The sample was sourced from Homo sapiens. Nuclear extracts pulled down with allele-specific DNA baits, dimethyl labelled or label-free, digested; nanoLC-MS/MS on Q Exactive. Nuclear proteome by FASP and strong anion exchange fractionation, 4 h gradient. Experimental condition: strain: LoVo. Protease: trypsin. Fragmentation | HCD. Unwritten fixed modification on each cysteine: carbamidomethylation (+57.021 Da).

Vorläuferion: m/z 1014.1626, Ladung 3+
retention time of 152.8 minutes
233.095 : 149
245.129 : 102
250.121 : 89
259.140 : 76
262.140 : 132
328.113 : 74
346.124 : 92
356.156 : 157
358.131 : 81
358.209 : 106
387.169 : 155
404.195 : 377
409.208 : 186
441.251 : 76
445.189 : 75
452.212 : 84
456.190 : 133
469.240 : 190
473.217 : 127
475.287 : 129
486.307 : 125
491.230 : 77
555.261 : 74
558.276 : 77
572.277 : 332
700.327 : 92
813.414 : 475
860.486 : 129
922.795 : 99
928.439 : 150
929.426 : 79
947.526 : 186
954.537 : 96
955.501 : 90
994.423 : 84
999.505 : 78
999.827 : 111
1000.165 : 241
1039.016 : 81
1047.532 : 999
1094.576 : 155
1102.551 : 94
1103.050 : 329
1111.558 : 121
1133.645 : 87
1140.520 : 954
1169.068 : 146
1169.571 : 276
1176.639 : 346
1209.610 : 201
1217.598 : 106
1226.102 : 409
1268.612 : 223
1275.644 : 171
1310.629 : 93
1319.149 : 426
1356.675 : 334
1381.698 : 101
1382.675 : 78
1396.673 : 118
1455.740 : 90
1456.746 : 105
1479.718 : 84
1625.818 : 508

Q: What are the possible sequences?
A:
1. (+43.01)-TMKSVNDQPSGNLPFLKPDDIQYFDK: 90%
2. TMK(+43.01)SVNDQPSGNLPFLKPDDIQYFDK: 5%

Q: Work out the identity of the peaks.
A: 245.129 PF internal, 262.140 y2, 328.113 PDD internal, 356.156 PSGN internal, 387.169 b3-NH3, 404.195 b3, 409.208 y3, 469.240 PSGNL internal, 473.217 b4-H2O, 486.307 PFLK internal, 491.230 b4, 572.277 y4, 700.327 y5, 813.414 y6, 928.439 y7, 929.426 b8-H2O, 955.501 y16²⁺, 999.505 b18²⁺, 1039.016 y18-NH3²⁺, 1047.532 y18²⁺, 1102.551 y19-H2O²⁺, 1103.050 y19-NH3²⁺, 1111.558 y19²⁺, 1140.520 y9, 1169.068 y20²⁺, 1169.571 y20²⁺+i, 1217.598 y21-NH3²⁺, 1226.102 y21²⁺, 1268.612 y10, 1275.644 y22²⁺, 1310.629 y23-NH3²⁺, 1319.149 y23²⁺, 1381.698 y11, 1625.818 y13

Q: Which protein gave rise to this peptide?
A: Splicing factor 3B subunit 1 (SF3B1, O75533), residues 452 to 477.

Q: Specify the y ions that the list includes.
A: y2, y3, y4, y5, y6, y7, y9, y10, y11, y13, y16, y18, y19, y20, y21, y22 and y23.

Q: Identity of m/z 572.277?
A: m/z 572.277: y4, the last 4 residues (YFDK), charge 1+.

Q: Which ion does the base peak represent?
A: The peak at m/z 1047.532 belongs to y18²⁺, i.e. the last 18 residues (PSGNLPFLKPDDIQYFDK), charge 2+.